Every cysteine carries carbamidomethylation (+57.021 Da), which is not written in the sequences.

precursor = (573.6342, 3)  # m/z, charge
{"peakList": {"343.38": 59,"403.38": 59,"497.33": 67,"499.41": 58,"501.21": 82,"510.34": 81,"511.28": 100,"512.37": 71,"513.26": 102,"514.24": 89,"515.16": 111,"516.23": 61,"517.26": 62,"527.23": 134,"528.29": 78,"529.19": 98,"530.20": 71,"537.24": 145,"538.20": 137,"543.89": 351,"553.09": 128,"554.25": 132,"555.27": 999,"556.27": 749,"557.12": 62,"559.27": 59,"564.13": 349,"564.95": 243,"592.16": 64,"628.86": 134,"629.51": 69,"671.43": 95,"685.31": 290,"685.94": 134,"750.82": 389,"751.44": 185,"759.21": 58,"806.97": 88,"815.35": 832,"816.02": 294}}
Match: IDSILESKIQEIMEA
Assignment confidence: 90%
Modifications: none; Error: -0.0 ppm; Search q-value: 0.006; Protein: Ribosome-recycling factor (frr, O51147); Location: 170-184; Species: Borreliella burgdorferi; Measured neutral mass: 1717.881 Da
Fragment ions: 592.16: y_5, 671.43: b_6, 564.13: b_10++, 628.86: b_11++, 685.31: b_12++, 750.82: b_13++, 815.35: b_14++, 555.27: b_10-H2O++

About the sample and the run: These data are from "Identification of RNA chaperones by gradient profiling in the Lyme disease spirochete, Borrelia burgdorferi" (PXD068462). The sample was prepared from Borreliella burgdorferi. Cell lysate separated on 10-40% glycerol gradient into 20 fractions; filter-aided SDS/urea digestion with trypsin, C18 desalting; nanoAcquity BEH C18 nanoLC, LTQ Orbitrap Velos, top-10 data-dependent CID, label-free. Recorded for this sample: run type: fraction series; strain: B31-5A4; material: cell lysate; medium: BSK-II medium; extract: glycerol gradient 10-40% fraction; fraction: fraction 2. Enzyme: trypsin. Instrument: LTQ Orbitrap Velos; fragmentation: CID. Low-resolution MS/MS; allow 0.5 m/z on fragment masses.